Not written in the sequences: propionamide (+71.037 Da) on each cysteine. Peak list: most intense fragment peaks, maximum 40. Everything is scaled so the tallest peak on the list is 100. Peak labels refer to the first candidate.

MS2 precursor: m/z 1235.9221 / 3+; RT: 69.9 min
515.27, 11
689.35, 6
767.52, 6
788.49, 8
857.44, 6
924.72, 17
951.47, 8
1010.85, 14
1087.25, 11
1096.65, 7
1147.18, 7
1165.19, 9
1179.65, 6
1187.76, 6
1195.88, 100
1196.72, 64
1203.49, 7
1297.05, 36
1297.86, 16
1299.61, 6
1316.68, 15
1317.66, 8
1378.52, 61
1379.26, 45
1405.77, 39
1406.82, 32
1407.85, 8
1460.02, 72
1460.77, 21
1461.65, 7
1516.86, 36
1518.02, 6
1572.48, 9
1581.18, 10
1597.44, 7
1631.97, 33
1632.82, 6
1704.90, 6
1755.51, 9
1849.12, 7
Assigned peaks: 515.27 y4 | 1179.65 y10 | 1405.77 y12 +PE | 767.52 y13 2+ +K | 924.72 y16 2+ +SNL | 1010.85 y18 2+ +GD | 1147.18 y21 2+ +TTA | 1195.88 y22 2+ +P | 1297.05 y24 2+ +SD | 1378.52 y25 2+ +Y | 1460.02 y26 2+ +Y | 1581.18 y28 2+ +EL | 1704.90 y30 2+ +FT | 1755.51 y31 2+ +T | 788.49 b7 | 951.47 b8 +Y | 1316.68 b11 +YSD | 1087.25 b20 2+ | 1572.48 y28-NH3 2+ | 1299.61 b11-NH3 | 1317.66 b11 isotope | 1406.82 y12 isotope
Leading candidate: VPTFTELYYSDPTTAGDSNLKPETAYSLEPGWR (confidence 90%)
Modifications: none
Calculated mass: 3704.7522 Da
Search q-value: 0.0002
Residues whose order the peaks leave open: V1-P2, F4-T5, E6-L7, S10-D11, T13-A15, G16-D17, S18-L20, P22-E23, T24-E29, P30-R33

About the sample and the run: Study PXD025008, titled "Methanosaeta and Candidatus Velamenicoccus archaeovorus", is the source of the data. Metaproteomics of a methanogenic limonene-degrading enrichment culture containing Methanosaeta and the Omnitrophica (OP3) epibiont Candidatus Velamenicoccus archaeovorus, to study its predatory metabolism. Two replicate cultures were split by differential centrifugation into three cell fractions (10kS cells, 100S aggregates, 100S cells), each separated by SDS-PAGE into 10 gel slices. Sample details: run type: fraction series; organism: Methanosaeta and Candidatus Velamenicoccus archaeovorus (enrichment culture); material: cells; medium: methanogenic medium with limonene as carbon source; extract: 10 000 S pellet (10kS cells); fraction: gel slice 04. The enzyme used for digestion was trypsin. The fragmentation method was CID, and the measurements were made on LTQ Orbitrap Velos. Fragments were measured at unit resolution, so match them within 0.5 m/z.